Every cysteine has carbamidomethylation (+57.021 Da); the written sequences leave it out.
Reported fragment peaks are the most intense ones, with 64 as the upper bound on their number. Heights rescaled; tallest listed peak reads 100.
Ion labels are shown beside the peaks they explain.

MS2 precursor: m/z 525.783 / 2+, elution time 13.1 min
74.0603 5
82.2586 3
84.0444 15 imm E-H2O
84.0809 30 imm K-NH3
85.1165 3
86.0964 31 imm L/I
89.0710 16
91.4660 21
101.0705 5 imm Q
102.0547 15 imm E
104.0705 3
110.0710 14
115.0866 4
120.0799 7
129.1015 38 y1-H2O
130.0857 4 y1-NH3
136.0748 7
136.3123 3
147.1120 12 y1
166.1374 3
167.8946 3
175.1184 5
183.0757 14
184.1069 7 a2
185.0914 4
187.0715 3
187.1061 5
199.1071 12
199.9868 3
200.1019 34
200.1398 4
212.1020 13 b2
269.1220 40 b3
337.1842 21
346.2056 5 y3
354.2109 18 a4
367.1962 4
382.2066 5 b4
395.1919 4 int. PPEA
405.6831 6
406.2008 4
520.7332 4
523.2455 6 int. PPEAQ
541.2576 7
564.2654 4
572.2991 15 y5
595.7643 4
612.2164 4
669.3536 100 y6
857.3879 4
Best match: PNGLPPEAQK (near certain)
Modifications: none; Calculated mass: 1049.5506 Da; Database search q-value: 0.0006; Protein: Retinol-binding protein 4 (RBP4, P02753); Position in protein: 159-168; Species: Homo sapiens; Order taken from the database: P1-N2, P6-E7, A8-Q9

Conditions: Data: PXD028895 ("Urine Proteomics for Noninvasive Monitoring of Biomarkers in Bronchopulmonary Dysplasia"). Species sampled: Homo sapiens. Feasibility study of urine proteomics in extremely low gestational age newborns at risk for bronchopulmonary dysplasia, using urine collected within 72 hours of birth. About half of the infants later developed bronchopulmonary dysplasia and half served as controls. Sample conditions: material: urine; time: within 72 hours of birth; extract: MStern Blotting tryptic digest. Digest: trypsin. Instrument and fragmentation method: Q Exactive, HCD.